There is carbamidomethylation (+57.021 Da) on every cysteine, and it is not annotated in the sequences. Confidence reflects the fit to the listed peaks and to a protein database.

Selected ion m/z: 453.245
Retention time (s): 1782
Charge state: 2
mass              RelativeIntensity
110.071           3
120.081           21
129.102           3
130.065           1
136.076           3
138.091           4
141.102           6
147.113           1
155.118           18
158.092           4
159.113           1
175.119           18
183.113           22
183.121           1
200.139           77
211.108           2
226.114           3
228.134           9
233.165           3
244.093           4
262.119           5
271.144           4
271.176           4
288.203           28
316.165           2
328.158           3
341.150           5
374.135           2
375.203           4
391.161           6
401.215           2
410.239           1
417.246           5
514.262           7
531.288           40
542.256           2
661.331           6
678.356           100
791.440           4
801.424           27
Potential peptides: {"NLFNELR": 0.99}
Molecular formula: C40H64N12O12
Theoretical neutral mass: 904.4767 Da
Backbone bonds with an ion: 6 of 6
Source protein: Transmembrane protein 33 (Tmem33, Q9CR67)
Taxon: Mus musculus
Precursor neutral mass: 904.475 Da
Order not shown by the fragments: none
Fragment matches: 175.119 = y1, 288.203 = y2, 417.246 = y3, 531.288 = y4, 678.356 = y5, 791.440 = y6, 228.134 = b2, 375.203 = b3, 158.092 = y1-NH3, 271.176 = y2-NH3, 514.262 = y4-NH3, 661.331 = y5-NH3, 211.108 = b2-NH3, 200.139 = a2, 244.093 = int(NE), 262.119 = int(FN), 391.161 = int(FNE), 120.081 = immonium F

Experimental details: The sample originates from Mus musculus. Biotinylated probe pulldowns from NIH3T3 cell lysates; on-bead reduction, alkylation and trypsin digestion; C18 stage-tip desalting; TMT6/TMT10 labelling or label-free; Orbitrap Eclipse with real-time search and Q Exactive HF. Experimental condition: strain: NIH3T3; material: cell lysate; extract: biotinylated 20(S)-hydroxycholesterol probe pulldown. Proteins were proteolysed with trypsin. Precursor fragmentation: HCD.